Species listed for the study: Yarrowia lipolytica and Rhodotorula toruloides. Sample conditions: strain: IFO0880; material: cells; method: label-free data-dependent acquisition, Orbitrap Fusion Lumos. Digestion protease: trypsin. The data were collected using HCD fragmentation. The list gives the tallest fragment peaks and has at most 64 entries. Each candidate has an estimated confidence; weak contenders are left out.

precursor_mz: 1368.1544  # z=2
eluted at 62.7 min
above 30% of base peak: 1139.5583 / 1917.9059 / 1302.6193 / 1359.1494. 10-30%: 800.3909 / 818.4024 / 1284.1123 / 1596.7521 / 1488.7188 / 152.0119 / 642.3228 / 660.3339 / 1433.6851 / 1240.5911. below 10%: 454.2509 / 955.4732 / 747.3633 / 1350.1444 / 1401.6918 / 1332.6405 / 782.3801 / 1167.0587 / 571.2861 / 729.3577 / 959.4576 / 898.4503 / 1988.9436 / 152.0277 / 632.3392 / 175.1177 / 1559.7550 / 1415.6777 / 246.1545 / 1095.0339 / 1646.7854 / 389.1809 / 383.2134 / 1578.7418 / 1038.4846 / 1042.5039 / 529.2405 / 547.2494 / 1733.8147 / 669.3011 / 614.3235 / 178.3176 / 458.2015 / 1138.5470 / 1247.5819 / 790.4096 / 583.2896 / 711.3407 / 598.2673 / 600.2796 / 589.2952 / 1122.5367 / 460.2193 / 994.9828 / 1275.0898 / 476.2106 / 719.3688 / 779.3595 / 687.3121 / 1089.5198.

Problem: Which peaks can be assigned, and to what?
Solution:
m/z 175.1177: y1+ +R
m/z 246.1545: y2+ +A
m/z 383.2134: y3+ +H
m/z 454.2509: y4+ +A
m/z 583.2896: y5+ +E
m/z 898.4503: y8+ +PAF
m/z 955.4732: y9+ +G
m/z 1042.5039: y10+ +S
m/z 1139.5583: y11+ +P
m/z 1302.6193: y12+ +Y
m/z 1401.6918: y13+ +V
m/z 1488.7188: y14+ +S
m/z 1559.7550: y15+ +A
m/z 1646.7854: y16+ +S
m/z 1733.8147: y17+ +S
m/z 1917.9059: y19+ +PS
m/z 959.4576: y19++
m/z 1988.9436: y20+ +A
m/z 994.9828: y20++
m/z 1038.4846: y21++ +S
m/z 1095.0339: y22++ +I
m/z 1138.5470: y23++ +S
m/z 1167.0587: y24++ +G
m/z 1240.5911: y25++ +F
m/z 1284.1123: y26++ +S
m/z 1332.6405: y27++ +P
m/z 460.2193: b5+
m/z 547.2494: b6+ +S
m/z 660.3339: b7+ +I
m/z 747.3633: b8+ +S
m/z 818.4024: b9+ +A
m/z 1089.5198: b12+ +PSS
m/z 1247.5819: b14+ +SA
m/z 1433.6851: b16+ +SV
m/z 1596.7521: b17+ +Y
m/z 1122.5367: y11-NH3+
m/z 529.2405: b6-H2O+
m/z 642.3228: b7-H2O+
m/z 729.3577: b8-H2O+
m/z 800.3909: b9-H2O+
m/z 1415.6777: b16-H2O+
m/z 1578.7418: b17-H2O+
m/z 632.3392: a7+
m/z 719.3688: a8+
m/z 790.4096: a9+
m/z 1359.1494: precursor-H2O++
m/z 389.1809: int. PSFG
m/z 476.2106: int. PSFGS
m/z 589.2952: int. PSFGSI

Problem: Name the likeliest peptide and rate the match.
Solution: APSFGSISAPSSSASVYPSGPAFEAHAR - 99%

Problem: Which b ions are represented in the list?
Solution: b5, b6, b7, b8, b9, b12, b14, b16 and b17.

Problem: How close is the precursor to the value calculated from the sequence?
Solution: A theoretical m/z of 1368.1566 puts the error at -1.6 ppm.